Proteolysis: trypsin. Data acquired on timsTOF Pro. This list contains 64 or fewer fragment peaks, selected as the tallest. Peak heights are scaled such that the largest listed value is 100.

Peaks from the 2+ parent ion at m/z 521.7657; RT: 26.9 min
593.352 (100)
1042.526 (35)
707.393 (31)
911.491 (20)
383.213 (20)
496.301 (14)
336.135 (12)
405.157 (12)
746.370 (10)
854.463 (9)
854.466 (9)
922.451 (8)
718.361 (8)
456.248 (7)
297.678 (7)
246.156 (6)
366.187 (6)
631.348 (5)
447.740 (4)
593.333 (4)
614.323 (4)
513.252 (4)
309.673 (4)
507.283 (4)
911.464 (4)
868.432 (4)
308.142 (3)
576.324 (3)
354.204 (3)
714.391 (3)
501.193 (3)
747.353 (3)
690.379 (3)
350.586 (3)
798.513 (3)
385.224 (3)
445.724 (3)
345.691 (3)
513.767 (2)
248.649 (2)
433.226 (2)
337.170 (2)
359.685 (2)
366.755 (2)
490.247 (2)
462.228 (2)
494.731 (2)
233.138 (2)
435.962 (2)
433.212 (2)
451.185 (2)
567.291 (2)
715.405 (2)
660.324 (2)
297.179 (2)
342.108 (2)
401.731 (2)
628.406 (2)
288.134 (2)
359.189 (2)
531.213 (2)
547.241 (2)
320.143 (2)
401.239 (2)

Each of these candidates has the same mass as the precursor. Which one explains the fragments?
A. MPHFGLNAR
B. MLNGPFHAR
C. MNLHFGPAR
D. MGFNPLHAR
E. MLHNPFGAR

D; MGFNPLHAR. Matched ions (b and y): 3 for A, 6 for B, 3 for C, 14 for D and 3 for E.

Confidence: 99%
Fragment assignments: y2 (246.16) | y4++ (248.65) | y5++ (297.18) | a3 (308.14) | b3 (336.14) | y6-NH3++ (345.69) | y6++ (354.20) | y3-NH3 (366.19) | y3 (383.21) | y8-NH3++ (447.74) | y8++ (456.25) | y4 (496.30) | precursor-NH3++ (513.25) | b5 (547.24) | y5-NH3 (576.32) | y5 (593.35) | b6 (660.32) | y6-NH3 (690.38) | y6 (707.39) | y7 (854.46) | y8 (911.49) | precursor (1042.53)